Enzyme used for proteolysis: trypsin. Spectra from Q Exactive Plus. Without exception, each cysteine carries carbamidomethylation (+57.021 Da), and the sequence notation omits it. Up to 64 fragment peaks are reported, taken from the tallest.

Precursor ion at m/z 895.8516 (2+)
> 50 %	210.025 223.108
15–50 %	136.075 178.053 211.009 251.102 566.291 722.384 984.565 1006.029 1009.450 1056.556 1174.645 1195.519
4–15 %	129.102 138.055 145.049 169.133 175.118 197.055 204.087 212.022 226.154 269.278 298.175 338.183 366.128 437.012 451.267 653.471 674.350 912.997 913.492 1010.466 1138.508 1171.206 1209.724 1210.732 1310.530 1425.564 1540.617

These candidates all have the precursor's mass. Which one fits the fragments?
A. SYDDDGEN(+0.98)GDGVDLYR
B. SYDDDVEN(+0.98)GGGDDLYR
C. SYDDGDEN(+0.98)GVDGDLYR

(A)
The counts of b and y ions that match are 13 for A, 10 for B and 11 for C.

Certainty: 90%
Peaks accounted for:
ion	m/z
y1	175.118
y2	338.183
y3	451.267
y4	566.291
y6	722.384
y9	1009.450
y10	1138.508
y11	1195.519
y12	1310.530
y13	1425.564
y14	1540.617
b2	251.102
b3	366.128
a2	223.108
immonium Y	136.075